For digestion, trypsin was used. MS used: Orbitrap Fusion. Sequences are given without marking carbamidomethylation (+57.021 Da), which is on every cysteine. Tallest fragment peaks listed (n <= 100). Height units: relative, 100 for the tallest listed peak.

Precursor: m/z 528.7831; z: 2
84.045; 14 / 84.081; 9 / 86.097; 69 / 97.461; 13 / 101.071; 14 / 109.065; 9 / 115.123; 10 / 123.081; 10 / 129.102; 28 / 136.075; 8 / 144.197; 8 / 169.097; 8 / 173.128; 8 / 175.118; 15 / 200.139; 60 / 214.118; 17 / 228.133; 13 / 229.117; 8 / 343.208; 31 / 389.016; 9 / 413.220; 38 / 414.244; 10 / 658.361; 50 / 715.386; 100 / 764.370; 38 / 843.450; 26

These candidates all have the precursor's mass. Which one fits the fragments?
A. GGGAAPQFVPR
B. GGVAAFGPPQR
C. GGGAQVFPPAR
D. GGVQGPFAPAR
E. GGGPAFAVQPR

The peptide is GGVQGPFAPAR (D). Matched b and y ions by option: 1 for A, 3 for B, 2 for C, 7 for D and 1 for E.

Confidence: 99%
Interpreted peaks:
ion	m/z
y7	715.386
internal-VQ-CO	200.139
y6	658.361
internal-PFAP	413.220
y3	343.208
y8	843.450
b3	214.118
y1	175.118
immonium Q-NH3	84.045
immonium Q	101.071
internal-VQ	228.133
y4	414.244
internal-AP	169.097